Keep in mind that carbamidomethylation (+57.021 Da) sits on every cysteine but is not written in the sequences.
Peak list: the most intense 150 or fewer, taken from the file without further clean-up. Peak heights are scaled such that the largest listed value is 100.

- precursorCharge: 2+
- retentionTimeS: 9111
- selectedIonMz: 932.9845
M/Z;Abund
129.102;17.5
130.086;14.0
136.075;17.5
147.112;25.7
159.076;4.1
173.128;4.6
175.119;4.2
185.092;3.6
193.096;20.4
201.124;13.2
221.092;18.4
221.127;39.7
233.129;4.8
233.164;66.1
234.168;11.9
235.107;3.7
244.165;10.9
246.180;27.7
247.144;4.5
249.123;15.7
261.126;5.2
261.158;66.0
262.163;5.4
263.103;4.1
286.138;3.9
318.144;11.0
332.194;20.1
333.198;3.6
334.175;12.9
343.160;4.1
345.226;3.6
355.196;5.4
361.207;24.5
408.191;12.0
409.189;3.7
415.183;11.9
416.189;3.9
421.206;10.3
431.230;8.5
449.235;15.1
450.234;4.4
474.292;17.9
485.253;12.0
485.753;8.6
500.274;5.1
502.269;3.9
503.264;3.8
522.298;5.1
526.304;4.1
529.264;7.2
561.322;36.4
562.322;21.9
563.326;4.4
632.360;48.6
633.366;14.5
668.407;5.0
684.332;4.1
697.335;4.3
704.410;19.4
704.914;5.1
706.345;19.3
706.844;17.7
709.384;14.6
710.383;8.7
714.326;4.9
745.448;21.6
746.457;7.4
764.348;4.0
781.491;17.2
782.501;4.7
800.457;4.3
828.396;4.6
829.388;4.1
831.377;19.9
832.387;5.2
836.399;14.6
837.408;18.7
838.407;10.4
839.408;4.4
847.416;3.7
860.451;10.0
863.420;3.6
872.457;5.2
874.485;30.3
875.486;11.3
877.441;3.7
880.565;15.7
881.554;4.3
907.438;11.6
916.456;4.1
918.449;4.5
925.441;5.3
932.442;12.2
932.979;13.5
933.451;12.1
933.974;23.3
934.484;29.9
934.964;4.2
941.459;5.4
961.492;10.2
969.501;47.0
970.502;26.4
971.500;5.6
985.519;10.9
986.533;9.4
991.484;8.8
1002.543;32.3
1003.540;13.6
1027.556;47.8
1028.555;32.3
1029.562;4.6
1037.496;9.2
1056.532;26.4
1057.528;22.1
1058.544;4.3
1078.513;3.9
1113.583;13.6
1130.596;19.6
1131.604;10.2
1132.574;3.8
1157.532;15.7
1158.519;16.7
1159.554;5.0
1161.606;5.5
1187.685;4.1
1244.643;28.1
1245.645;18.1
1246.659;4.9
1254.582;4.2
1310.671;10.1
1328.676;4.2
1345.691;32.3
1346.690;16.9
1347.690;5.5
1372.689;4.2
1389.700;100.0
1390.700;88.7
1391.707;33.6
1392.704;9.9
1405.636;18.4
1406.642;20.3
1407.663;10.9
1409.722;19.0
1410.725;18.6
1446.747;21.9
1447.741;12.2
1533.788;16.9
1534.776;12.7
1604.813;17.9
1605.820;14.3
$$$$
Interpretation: FLASTTNQQEIASLDVK
ID confidence: 99%
Not ruled out: n/a
Modifications: none; Monoisotopic mass: 1863.9578 Da; Matched intensity: 37%; Cleavages seen: 15 of 16; Protein match: SWI/SNF-related matrix-associated actin-dependent regulator of chromatin subfamily D member 2 (SMARCD2, Q92925)
Explained peaks: 129.102 is y1-H2O, 130.086 is y1-NH3, 147.112 is y1, 233.164 is a2, 234.168 is a2 isotope, 246.180 is y2, 261.158 is b2, 262.163 is b2 isotope, 332.194 is b3, 333.198 is b3 isotope, 361.207 is y3, 474.292 is y4, 502.269 is b5-H2O, 561.322 is y5, 562.322 is y5 isotope, 563.326 is y5 2nd isotope, 632.360 is y6, 633.366 is y6 isotope, 745.448 is y7, 746.457 is y7 isotope, 863.420 is b8, 874.485 is y8, 875.486 is y8 isotope, 932.979 is precursor++, 985.519 is y9-NH3, 991.484 is b9, 1002.543 is y9, 1003.540 is y9 isotope, 1113.583 is y10-NH3, 1130.596 is y10, 1131.604 is y10 isotope, 1244.643 is y11, 1245.645 is y11 isotope, 1246.659 is y11 2nd isotope, 1328.676 is y12-NH3, 1345.691 is y12, 1346.690 is y12 isotope, 1347.690 is y12 2nd isotope, 1446.747 is y13, 1447.741 is y13 isotope, 1604.813 is y15, 1605.820 is y15 isotope

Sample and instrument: Biological source: Homo sapiens. Note that fragmentation was by HCD.